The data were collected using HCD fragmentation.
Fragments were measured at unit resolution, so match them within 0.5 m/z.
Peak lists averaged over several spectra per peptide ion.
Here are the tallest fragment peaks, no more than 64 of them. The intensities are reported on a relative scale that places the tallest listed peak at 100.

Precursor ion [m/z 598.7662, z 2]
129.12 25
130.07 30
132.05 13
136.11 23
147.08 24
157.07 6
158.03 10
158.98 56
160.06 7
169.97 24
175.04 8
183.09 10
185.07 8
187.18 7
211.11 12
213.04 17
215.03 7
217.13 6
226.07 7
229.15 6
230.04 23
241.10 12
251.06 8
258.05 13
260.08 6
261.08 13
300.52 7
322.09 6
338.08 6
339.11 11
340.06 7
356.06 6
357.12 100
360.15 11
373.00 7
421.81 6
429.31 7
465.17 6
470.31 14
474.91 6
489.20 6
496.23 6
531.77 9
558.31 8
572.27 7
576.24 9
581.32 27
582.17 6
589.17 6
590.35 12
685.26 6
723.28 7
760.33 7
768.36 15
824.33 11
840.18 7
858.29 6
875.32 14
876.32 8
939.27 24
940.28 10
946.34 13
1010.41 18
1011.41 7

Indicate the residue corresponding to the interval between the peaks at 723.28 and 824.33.
Gap 101.05: threonine (T), residue mass 101.05.

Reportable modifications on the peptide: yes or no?
Yes, the peptide bears oxidation on M5.

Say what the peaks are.
- y1-H2O, 129.12
- y1-NH3, 130.07
- y1, 147.08
- a2, 230.04
- b2, 258.05
- y2, 261.08
- b3-NH3, 356.06
- y3, 360.15
- b3, 373.00
- y8²⁺, 470.31
- y4, 489.20
- y5-H2O, 558.31
- y5, 576.24
- y6, 723.28
- y7, 824.33
- y8, 939.27
- y8 13C, 940.28
- y9, 1010.41
- y9 13C, 1011.41

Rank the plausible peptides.
WADTM(+15.99)SEVNK (confident, 99%)

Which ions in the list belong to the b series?
b2 and b3.

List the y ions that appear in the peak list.
y1, y2, y3, y4, y5, y6, y7, y8 and y9.

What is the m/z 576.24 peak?
You are looking at y5 at m/z 576.24, which corresponds to the last 5 residues (SEVNK), charge 1+.